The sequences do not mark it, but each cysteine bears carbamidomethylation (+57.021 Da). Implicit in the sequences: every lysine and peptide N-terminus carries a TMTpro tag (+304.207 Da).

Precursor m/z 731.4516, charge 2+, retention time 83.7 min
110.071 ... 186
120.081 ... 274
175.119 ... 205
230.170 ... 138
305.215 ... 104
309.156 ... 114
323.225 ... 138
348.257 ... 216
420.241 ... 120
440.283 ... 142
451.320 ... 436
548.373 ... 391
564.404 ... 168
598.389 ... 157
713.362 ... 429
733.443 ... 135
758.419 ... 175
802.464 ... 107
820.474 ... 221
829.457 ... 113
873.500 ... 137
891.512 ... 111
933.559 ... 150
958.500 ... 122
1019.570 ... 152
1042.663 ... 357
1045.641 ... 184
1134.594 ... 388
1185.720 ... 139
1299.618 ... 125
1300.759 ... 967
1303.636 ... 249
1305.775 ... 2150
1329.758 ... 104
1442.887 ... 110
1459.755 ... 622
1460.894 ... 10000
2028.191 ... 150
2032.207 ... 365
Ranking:
- DLTSVLILQR: 0.90
Modified residues: only the fixed ones
Calculated monoisotopic mass: 1460.8887 Da
Precursor error: -0.0 ppm
Cleavages seen: 4 of 9
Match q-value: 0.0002
Order not fixed by the main ion series: L2-V5, I7-Q9
Identified fragments: 175.119 y1; 305.215 whole tag; 420.241 b1; 802.464 b5-H2O; 820.474 b5; 933.559 b6; 1042.663 y9

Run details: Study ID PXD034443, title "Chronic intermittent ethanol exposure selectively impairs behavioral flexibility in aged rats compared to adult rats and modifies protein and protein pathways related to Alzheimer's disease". Sample from Rattus norvegicus. Conditions of this sample: material: hippocampus; time: young adult (8 weeks old at start); tmt mix: ethanol gavage and water gavage rats; fraction: 14. The digesting enzyme was trypsin. For these measurements the instrument was Q Exactive HF.